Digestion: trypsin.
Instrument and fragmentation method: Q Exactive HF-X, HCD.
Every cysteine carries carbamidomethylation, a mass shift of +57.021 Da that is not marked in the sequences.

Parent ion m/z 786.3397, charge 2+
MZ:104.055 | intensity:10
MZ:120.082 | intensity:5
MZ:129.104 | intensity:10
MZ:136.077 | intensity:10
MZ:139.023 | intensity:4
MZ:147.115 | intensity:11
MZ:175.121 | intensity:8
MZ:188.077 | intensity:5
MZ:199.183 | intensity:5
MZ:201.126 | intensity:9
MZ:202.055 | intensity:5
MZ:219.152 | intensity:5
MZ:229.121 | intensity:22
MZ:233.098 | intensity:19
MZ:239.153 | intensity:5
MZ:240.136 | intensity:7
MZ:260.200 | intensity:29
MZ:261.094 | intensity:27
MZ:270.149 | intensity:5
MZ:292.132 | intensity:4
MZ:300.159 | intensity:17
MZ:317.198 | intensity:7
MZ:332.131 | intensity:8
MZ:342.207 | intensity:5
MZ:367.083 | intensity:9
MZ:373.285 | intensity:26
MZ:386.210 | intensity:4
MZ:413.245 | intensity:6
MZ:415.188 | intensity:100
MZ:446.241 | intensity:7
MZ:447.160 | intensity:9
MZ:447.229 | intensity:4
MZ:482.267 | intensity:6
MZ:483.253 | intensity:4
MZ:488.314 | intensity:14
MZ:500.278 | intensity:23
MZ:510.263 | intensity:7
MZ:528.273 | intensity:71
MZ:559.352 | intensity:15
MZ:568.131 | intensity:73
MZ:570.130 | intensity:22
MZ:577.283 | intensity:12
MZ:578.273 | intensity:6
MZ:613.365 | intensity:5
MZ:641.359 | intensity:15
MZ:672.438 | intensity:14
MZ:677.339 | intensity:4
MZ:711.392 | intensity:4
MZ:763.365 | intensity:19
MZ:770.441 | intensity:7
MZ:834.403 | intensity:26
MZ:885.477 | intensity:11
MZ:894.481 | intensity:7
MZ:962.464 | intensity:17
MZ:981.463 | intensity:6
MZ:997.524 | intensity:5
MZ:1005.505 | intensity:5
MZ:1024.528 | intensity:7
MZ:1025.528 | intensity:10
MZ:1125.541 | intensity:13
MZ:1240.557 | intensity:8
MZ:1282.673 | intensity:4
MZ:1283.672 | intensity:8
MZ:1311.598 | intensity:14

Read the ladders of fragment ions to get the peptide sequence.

The uncharged mass of the precursor at m/z 786.3397 (2+) is 1570.665 Da.

Stepping through the y ions from the C-terminus, beginning from water plus a proton (19.018):
y1 175.121: +156.103 = R
y3 317.198: +142.077 = maybe A + A
y4 446.241: +129.043 = E
y5 577.283: +131.042 = M
y6 763.365: +186.082 = W
y7 834.403: +71.038 = A
y8 962.464: +128.061 = Q
y10 1240.557: +278.093 = a gap consistent with D + Y, or F + M, or M + M(+15.99)
y11 1311.598: +71.041 = A
The whole peptide (MH+) lies 260.07 above the last y ion, matching a gap consistent with E + M

b ladder as read from the N-terminus, with a proton (1.007) as the base:
b2 261.094: +260.087 = a gap consistent with E + M
b3 332.131: +71.037 = A
b4 447.160: +115.029 = D

Joining the ladders at b 447.160 and y 962.464: 163.06 = Y

These steps get as far as <260.087>ADYQAWME<142.077>R, leaving the gaps open.

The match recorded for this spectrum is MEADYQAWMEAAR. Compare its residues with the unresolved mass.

260.087 Da is ME, whose residues add up to 260.083.
142.077 Da is AA, whose residues add up to 142.074.
The peptide's calculated mass is 1570.654 Da.

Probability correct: 0.90
Annotated peaks:
175.121 → y1
317.198 → y3
446.241 → y4
577.283 → y5
763.365 → y6
834.403 → y7
962.464 → y8
1240.557 → y10
1311.598 → y11
261.094 → b2
332.131 → b3
447.160 → b4
233.098 → a2
104.055 → Imm-M
136.077 → Imm-Y